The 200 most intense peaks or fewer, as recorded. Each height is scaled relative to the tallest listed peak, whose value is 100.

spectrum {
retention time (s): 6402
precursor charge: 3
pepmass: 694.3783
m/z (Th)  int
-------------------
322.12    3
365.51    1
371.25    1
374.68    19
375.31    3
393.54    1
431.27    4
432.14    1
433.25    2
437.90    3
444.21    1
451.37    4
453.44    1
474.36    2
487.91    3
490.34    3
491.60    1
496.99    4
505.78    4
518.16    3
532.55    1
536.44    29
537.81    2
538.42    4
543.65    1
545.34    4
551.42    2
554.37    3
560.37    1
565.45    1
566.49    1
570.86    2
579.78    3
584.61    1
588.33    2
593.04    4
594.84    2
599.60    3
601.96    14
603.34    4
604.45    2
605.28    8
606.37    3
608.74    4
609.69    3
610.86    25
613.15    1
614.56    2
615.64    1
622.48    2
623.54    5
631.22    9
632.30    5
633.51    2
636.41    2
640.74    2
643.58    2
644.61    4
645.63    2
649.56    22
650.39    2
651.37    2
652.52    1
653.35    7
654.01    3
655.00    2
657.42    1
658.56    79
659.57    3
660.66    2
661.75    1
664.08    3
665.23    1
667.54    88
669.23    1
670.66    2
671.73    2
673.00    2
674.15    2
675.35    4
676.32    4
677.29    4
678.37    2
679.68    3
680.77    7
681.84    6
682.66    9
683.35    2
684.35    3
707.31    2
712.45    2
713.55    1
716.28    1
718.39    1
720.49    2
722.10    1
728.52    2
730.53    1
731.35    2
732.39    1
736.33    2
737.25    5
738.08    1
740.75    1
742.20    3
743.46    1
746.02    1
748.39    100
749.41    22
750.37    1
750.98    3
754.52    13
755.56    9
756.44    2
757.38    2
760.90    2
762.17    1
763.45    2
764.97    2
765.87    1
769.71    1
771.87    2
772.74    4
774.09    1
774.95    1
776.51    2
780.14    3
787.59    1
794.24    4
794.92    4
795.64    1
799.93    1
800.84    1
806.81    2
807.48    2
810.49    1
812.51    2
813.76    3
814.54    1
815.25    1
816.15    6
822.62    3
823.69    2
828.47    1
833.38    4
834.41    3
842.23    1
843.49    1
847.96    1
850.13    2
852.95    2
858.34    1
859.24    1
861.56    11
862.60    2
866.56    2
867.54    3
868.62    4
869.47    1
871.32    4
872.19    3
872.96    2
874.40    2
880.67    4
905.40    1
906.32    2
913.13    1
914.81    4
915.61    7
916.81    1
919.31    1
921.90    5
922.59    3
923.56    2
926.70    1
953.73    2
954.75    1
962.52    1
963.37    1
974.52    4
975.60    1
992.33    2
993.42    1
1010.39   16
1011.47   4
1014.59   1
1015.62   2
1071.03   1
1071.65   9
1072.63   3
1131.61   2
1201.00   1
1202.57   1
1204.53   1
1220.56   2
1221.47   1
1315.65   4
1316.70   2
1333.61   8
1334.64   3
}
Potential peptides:
1. NHLWLTTGSPLIPLSEFR - high
Modified residues: none; Molecular formula: C97H149N25O26; Theoretical neutral mass: 2080.1106 Da; Precursor mass error: +1.2 ppm; Intensity explained: 49%; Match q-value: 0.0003; Protein: UspA domain-containing protein (KIW84_075698, A0A9D4VW12); Species: Pisum sativum; Neutral mass: 2080.113 Da; Residues the ladder does not order: N1-S9, P13-S15, F17-R18
Annotation: 322.12 y2; 374.68 y6++; 451.37 y3; 536.44 y9++; 601.96 b11-H2O++; 610.86 b11++; 658.56 b12-H2O++ or y12++; 667.54 b12++; 748.39 y6; 749.41 y6 isotope; 861.56 y7; 862.60 y7 isotope; 974.52 y8; 975.60 y8 isotope; 1010.39 b9; 1011.47 b9 isotope; 1071.65 y9; 1072.63 y9 isotope; 1333.61 b12; 1334.64 b12 isotope

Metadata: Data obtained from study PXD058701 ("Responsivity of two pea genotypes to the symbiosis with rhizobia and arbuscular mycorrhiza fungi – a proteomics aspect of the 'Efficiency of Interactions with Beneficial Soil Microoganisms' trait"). The sample material stems from Lathyrus oleraceus. Sample conditions: strain: k-3358 (low responsive); material: root; treatment: non-inoculated control; time: 4 weeks growth; medium: non-sterile soil. enzyme=trypsin. Data were collected with CID fragmentation on LTQ Orbitrap. Fragment tolerance: 0.5 m/z.